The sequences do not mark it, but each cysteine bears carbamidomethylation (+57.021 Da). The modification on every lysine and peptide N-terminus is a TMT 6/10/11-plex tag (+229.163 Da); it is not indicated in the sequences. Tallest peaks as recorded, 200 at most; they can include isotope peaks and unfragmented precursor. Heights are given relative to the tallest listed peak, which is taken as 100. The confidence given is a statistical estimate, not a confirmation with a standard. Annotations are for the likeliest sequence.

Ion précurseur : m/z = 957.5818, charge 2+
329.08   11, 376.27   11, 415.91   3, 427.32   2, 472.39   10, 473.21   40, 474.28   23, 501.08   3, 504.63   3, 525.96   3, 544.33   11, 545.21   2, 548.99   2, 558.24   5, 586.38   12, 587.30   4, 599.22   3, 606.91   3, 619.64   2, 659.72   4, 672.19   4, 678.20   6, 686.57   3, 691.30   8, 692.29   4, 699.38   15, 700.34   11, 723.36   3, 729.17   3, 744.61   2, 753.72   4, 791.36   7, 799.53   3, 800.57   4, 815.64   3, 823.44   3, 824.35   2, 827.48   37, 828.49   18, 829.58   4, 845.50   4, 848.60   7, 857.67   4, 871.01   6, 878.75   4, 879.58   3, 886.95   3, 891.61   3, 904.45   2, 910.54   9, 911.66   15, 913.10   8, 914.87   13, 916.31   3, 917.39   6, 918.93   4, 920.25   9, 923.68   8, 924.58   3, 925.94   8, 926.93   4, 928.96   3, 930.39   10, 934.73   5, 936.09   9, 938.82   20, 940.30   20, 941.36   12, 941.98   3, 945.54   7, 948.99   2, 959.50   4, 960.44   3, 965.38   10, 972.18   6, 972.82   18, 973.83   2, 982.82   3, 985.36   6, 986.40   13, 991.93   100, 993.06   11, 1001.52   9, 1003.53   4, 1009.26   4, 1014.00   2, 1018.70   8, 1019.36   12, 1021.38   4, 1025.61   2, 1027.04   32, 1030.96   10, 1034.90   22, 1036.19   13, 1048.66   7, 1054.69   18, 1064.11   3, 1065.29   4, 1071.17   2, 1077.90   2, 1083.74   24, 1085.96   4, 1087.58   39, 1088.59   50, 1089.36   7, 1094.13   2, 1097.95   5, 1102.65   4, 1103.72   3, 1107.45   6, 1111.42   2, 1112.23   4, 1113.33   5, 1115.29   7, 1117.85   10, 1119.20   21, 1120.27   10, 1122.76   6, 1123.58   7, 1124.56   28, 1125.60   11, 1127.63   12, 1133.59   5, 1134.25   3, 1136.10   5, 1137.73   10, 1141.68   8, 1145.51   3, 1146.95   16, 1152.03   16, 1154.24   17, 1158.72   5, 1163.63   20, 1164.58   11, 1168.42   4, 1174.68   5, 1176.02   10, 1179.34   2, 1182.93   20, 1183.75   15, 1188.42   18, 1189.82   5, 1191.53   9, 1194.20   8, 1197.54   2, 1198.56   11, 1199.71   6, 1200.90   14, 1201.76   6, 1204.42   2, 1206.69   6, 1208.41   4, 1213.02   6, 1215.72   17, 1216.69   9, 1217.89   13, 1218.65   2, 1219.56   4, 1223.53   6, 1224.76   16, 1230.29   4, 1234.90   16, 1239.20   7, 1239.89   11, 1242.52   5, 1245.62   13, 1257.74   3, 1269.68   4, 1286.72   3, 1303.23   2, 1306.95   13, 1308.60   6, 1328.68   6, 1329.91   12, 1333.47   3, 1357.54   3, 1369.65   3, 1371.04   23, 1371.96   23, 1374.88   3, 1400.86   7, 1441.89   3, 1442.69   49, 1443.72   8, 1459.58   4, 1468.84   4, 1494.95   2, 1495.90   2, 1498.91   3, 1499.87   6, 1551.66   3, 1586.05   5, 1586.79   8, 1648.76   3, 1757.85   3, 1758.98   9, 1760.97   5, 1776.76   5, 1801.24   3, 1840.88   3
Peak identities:
b1	329.08
y1	376.27
b3 or y2	473.21
y3	544.33
y3 iso1	545.21
b4	586.38
b4 iso1	587.30
y4	691.30
y4 iso1	692.29
b5	699.38
a6	799.53
b6	827.48
b6 iso1	828.49
y8	1087.58
b9	1124.56
b9 iso1	1125.60
b10-NH3	1206.69
y9	1215.72
y9 iso1	1216.69
y10	1328.68
y12	1498.91
Rank 1: VSGLIQPAEVFAPK
P(correct): 0.90
Other possibilities: n/a
Mods: only the fixed ones; Elemental formula: C84[13C]8H150N18[15N]2O23; Calculated monoisotopic mass: 1913.1392 Da; Precursor error: +5.2 ppm; Protein match: Myotubularin-related protein 13 (SBF2, Q86WG5); Residues: 106-119; Observed mass: 1913.149 Da

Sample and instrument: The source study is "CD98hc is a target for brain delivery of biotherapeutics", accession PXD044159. The sample analysed here came from Homo sapiens. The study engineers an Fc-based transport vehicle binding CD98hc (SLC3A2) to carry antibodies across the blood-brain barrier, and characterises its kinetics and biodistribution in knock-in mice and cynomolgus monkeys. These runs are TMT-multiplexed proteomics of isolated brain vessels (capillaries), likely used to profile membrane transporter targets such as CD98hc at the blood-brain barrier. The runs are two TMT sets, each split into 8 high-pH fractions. Digestion was done with trypsin. The measurements used Orbitrap Fusion as the mass spectrometer and CID for fragmentation. Fragment m/z values are accurate only to about 0.5.